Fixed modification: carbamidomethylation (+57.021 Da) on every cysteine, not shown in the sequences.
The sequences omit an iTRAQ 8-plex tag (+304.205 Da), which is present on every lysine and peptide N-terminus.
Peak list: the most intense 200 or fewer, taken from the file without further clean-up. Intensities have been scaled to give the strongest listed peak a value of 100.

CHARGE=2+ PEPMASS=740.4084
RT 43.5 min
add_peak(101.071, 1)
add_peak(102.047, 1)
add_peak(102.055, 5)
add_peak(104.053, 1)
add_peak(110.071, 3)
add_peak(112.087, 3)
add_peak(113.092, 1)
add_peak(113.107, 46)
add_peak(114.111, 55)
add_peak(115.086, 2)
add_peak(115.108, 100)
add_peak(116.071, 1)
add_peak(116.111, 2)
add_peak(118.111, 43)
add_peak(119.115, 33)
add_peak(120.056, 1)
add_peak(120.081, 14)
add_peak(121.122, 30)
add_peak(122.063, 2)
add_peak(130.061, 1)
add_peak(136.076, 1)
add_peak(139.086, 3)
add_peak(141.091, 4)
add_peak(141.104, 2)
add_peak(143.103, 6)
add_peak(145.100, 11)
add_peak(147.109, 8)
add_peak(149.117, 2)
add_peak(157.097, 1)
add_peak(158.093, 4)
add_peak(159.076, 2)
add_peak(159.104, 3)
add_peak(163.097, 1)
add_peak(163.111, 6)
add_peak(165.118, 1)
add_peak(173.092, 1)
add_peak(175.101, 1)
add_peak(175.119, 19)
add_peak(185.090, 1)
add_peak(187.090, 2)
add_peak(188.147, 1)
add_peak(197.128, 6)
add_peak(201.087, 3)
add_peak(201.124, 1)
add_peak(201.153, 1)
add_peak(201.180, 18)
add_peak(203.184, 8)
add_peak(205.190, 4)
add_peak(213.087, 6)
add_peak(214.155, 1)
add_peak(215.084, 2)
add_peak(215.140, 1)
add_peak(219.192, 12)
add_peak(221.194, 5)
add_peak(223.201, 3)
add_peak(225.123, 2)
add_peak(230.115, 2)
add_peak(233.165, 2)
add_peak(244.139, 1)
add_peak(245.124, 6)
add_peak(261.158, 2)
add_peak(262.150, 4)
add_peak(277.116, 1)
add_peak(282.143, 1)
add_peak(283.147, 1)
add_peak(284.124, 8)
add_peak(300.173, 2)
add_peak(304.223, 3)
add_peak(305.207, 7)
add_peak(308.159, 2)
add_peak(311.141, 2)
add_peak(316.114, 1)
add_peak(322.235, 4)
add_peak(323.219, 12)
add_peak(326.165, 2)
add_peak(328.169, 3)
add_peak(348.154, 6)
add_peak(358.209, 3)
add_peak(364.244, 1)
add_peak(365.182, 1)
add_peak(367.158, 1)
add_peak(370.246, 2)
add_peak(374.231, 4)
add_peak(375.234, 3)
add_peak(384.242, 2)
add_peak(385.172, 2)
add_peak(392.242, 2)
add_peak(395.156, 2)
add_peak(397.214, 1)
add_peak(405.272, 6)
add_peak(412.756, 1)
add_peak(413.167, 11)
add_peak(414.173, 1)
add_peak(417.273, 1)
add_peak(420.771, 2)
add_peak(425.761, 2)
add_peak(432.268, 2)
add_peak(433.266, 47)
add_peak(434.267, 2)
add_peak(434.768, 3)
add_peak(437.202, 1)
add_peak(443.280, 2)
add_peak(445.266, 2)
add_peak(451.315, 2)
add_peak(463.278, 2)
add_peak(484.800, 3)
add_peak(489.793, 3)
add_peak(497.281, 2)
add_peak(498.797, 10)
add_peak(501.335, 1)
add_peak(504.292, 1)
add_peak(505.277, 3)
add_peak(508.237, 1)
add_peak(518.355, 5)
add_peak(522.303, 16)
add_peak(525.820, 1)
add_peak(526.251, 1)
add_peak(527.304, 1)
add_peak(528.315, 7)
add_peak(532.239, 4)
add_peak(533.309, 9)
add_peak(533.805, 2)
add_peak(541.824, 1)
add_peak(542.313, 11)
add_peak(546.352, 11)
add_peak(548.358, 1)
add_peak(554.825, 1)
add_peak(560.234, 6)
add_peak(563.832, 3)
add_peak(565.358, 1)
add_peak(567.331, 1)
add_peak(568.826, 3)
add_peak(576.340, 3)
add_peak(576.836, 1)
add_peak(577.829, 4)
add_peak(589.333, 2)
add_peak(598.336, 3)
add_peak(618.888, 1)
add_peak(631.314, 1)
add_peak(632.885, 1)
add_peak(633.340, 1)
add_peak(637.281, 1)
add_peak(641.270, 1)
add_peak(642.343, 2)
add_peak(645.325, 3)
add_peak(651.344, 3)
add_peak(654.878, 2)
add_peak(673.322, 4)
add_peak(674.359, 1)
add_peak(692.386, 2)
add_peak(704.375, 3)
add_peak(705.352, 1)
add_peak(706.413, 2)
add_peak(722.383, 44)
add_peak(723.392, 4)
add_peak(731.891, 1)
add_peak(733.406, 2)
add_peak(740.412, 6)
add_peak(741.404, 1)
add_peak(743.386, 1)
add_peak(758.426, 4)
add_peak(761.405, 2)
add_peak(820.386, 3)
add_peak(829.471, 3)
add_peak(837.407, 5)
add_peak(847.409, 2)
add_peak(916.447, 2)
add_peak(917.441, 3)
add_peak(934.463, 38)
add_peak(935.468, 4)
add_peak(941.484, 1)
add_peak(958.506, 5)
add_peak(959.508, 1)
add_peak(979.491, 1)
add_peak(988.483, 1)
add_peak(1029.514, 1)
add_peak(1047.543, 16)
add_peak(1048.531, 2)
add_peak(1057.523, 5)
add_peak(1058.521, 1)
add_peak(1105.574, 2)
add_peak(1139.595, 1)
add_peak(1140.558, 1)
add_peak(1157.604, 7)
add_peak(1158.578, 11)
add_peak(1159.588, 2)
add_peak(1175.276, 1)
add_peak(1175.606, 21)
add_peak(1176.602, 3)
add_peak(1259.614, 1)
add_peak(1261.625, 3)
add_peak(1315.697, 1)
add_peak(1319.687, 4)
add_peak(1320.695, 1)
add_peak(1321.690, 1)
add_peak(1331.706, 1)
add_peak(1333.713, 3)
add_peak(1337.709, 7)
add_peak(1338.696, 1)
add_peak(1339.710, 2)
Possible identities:
1) QLPDAEFLSR, probability 99%
Mods: only the fixed ones
Chemical formula: C59[13C]7H106N17[15N]O20
Monoisotopic mass: 1478.8036 Da
Matched intensity: 60%
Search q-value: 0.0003
Observed mass: 1478.802 Da
Peak identities: 101.07 (imm. Q), 102.06 (imm. E), 112.09 (imm. R-NH3), 113.11 (reporter ion), 114.11 (reporter ion), 115.11 (reporter ion), 116.11 (reporter ion), 118.11 (reporter ion), 119.12 (reporter ion), 121.12 (reporter ion), 158.09 (y1-NH3), 173.09 (int. AE-CO), 175.12 (y1), 185.09 (int. PD-CO), 201.09 (int. AE), 201.12 (int. LS), 213.09 (int. PD), 233.17 (int. FL-CO), 244.14 (y2-H2O), 245.12 (y2-NH3), 261.16 (int. FL), 262.15 (y2), 277.12 (int. EF), 284.12 (int. PDA), 316.11 (int. DAE), 348.15 (int. AEF), 358.21 (y3-NH3), 405.27 (a1), 413.17 (int. PDAE), 414.17 (int. PDAE isotope), 433.27 (b1), 434.27 (b1 isotope), 504.29 (y4-H2O), 505.28 (y4-NH3), 518.36 (a2), 522.30 (y4), 546.35 (b2), 560.23 (int. PDAEF), 633.34 (y5-H2O), 651.34 (y5), 673.32 (int. PDAEFL), 704.38 (y6-H2O), 705.35 (y6-NH3), 722.38 (y6), 723.39 (y6 isotope), 731.89 (p-NH3(2+)), 758.43 (b4), 820.39 (y7-NH3), 829.47 (b5), 837.41 (y7), 916.45 (y8-H2O), 917.44 (y8-NH3), 934.46 (y8), 935.47 (y8 isotope), 941.48 (b6-NH3), 958.51 (b6), 959.51 (b6 isotope), 1047.54 (y9), 1105.57 (b7)

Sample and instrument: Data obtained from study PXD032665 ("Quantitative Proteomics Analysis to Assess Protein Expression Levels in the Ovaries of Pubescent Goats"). This one is from Capra hircus. Sample details: strain: Anhui white goat; material: ovary; itraq mix: prepubertal and pubertal ovaries. Digestion was done with trypsin. The peptides were measured on Q Exactive HF.